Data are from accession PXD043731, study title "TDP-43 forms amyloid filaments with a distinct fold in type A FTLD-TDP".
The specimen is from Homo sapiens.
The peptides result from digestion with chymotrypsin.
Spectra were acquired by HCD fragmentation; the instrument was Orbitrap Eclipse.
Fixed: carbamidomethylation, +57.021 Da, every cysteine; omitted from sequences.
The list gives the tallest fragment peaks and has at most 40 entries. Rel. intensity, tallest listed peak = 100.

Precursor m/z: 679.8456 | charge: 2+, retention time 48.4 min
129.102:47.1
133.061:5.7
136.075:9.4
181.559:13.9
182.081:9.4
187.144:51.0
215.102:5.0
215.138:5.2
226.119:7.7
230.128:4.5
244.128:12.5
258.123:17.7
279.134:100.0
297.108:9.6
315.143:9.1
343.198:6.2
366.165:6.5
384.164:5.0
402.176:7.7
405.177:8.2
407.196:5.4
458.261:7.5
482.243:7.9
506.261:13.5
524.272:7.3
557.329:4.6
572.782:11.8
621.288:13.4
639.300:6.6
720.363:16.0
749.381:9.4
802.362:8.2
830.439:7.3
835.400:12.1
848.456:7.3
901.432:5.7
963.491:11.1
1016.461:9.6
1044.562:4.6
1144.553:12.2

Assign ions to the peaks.
187.144 = a2; 506.261 = y4-H2O; 621.288 = y5-H2O; 1144.553 = y9; 572.782 = y9++; 297.108 = y2; 1016.461 = y8; 182.081 = y1; 136.075 = immonium Y; 802.362 = y6; 458.261 = b4; 524.272 = y4; 639.300 = y5; 343.198 = int. KDV; 901.432 = y7; 407.196 = int. YDK; 215.138 = b2; 557.329 = b5; 1044.562 = b9-H2O

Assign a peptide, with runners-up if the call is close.
1. TIKDVYDKVDY [0.99]

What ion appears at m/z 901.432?
The ion observed at m/z 901.432 is y7. It represents the last 7 residues (VYDKVDY), charge 1+.

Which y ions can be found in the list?
y1, y2, y4, y5, y6, y7, y8 and y9.